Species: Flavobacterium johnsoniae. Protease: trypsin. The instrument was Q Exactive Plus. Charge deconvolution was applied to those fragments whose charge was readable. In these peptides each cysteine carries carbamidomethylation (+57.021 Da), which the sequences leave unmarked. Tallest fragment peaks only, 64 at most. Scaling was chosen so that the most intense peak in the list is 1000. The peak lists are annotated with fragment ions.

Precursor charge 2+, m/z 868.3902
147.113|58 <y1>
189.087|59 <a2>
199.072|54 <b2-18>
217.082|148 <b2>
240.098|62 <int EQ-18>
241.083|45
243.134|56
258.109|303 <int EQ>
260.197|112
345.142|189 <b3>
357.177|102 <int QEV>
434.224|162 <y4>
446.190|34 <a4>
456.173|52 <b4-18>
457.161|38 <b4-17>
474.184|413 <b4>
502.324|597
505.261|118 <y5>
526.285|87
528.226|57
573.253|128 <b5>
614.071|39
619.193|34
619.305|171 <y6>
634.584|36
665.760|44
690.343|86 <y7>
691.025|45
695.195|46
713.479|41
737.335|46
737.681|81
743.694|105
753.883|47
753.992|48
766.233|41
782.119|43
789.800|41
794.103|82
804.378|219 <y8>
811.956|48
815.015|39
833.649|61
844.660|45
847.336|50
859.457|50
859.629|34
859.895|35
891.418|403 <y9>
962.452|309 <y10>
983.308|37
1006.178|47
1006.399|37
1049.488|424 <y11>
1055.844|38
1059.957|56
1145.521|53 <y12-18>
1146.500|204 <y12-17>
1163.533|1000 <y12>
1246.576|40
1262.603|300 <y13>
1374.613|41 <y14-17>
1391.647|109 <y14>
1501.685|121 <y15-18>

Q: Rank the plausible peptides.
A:
1. SEQEVNSASNANAGTEK | 99%

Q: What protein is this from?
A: Peptidase M1 membrane alanine aminopeptidase domain-containing protein (SAMN05444388_104142, A0A1M5MDU4), residues 298 to 314.

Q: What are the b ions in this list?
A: b2, b3, b4 and b5.

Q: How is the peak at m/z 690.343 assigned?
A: Peak m/z 690.343 -> y7: the last 7 residues (ANAGTEK), charge 1+.

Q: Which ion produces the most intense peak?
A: Assignment for m/z 1163.533: y12, i.e. the last 12 residues (NSASNANAGTEK), charge 1+.